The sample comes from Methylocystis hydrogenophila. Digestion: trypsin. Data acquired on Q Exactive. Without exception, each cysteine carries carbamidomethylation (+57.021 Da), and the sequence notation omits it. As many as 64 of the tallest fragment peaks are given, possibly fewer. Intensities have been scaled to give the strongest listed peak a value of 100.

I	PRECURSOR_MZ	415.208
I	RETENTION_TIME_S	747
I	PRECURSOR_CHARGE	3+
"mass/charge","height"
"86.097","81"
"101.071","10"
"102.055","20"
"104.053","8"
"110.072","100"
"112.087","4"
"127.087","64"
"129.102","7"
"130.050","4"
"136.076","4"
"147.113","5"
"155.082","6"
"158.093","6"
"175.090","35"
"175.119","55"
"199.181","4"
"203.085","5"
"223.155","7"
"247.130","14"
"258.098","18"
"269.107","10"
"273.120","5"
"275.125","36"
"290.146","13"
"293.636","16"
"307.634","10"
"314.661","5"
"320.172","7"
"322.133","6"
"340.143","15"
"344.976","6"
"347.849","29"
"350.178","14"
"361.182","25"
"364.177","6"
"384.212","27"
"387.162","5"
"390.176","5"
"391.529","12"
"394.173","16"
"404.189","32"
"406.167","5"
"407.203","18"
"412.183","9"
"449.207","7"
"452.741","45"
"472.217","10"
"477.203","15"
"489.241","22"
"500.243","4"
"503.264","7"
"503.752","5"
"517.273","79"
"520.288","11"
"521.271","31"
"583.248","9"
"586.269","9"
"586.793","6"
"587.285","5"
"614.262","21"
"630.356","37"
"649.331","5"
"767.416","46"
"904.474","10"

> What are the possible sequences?
AMHHHILNDR, very strong

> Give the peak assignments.
y1 at 175.12, y2 at 290.15, y3 at 404.19, y4 at 517.27, y5 at 630.36, y6 at 767.42, y6^2+ at 384.21, y7 at 904.47, y7^2+ at 452.74, y8^2+ at 521.27, y8^3+ at 347.85, y9^2+ at 586.79, y9^3+ at 391.53, b2 at 203.09, b3 at 340.14, b4 at 477.20, b5 at 614.26, b5^2+ at 307.63, b6^2+ at 364.18, y1-NH3 at 158.09, y2-NH3 at 273.12, y3-NH3 at 387.16, y4-NH3 at 500.24, b3-H2O at 322.13, a2 at 175.09, a4 at 449.21, a5 at 586.27, int(HH-CO) at 247.13, int(MH) at 269.11, int(HH) at 275.13, int(MHH) at 406.17, int(HHH) at 412.18, imm L/I at 86.10, imm M at 104.05, imm H at 110.07, imm R-NH3 at 112.09